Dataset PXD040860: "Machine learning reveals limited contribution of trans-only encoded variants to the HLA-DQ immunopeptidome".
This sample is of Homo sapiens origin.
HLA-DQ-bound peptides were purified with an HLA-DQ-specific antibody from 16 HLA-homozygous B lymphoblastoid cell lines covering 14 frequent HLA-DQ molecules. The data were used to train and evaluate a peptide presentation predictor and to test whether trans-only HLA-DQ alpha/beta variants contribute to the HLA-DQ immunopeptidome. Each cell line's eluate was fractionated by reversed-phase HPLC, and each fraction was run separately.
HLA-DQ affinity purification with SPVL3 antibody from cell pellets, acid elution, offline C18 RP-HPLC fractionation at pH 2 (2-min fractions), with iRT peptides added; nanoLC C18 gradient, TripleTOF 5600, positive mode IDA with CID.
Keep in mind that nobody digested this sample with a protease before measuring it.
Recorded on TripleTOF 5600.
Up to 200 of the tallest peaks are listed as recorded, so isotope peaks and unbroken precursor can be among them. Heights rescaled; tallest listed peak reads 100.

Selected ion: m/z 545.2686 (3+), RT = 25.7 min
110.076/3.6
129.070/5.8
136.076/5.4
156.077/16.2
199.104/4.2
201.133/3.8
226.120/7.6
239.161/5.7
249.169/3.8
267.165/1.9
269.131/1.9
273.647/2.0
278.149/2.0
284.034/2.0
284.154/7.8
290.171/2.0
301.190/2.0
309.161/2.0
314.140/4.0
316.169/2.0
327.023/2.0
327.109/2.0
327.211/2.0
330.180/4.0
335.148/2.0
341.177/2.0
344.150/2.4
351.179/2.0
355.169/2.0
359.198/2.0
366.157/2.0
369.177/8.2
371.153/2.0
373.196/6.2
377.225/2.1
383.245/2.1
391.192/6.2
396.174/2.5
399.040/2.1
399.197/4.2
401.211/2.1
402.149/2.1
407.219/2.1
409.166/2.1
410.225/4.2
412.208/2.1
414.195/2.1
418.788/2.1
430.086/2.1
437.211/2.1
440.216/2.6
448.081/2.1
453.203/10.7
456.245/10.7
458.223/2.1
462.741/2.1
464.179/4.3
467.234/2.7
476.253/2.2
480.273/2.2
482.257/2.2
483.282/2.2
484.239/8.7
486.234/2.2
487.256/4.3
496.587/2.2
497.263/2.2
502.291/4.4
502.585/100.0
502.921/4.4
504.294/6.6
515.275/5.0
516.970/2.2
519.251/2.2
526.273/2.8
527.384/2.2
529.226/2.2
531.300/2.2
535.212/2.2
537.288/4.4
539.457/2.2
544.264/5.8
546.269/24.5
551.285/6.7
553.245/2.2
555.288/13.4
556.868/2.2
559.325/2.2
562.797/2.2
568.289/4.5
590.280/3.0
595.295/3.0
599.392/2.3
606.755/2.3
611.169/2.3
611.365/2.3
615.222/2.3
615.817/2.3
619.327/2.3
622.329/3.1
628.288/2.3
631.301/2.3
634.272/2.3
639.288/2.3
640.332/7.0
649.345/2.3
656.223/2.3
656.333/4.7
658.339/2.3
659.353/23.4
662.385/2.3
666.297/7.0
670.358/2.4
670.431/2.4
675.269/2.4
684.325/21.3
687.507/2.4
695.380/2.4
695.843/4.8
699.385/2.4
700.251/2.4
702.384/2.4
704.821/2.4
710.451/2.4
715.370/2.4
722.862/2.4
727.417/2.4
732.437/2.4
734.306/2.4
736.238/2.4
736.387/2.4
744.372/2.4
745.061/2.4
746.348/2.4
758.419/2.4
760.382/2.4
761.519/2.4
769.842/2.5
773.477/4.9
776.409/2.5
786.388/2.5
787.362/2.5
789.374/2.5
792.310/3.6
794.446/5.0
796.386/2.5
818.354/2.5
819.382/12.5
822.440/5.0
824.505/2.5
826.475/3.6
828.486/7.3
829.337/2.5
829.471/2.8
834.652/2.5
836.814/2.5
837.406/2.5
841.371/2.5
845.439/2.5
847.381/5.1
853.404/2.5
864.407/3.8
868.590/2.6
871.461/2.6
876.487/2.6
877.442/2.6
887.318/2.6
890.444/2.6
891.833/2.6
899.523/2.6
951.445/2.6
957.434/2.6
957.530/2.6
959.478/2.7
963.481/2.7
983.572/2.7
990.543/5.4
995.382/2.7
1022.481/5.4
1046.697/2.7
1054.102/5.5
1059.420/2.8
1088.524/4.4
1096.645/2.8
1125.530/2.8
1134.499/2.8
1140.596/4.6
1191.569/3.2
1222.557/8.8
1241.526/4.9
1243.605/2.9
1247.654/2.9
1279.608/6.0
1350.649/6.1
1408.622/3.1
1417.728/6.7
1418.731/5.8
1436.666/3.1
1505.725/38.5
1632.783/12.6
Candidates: {"GAPESGLAEYLFDKH": "99%"}
Modifications: none
Molecular formula: C74H108N18O24
Mass error: +3.4 ppm
Intensity explained: 18%
Bond coverage: 10 of 14
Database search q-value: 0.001
Protein: Ferritin heavy chain (FTH1, P02794)
Protein positions: 160-174
Species: Homo sapiens
Observed mass: 1632.784 Da
Order not fixed by the main ion series: G1-A2, S5-G6, E9-Y10, D13-K14
Assignments:
136.076: Y immonium
156.077: y1
226.120: b3
330.180: y5++
371.153: PESG internal
399.197: y3
467.234: y7-H2O++
484.239: PESGL internal
568.289: y9++
631.301: y11-H2O++
640.332: y11++
659.353: y5
695.843: y12-H2O++
744.372: y13-H2O++
951.445: y7
957.434: b10-H2O
1022.481: y8
1088.524: b11
1279.608: y11
1505.725: y13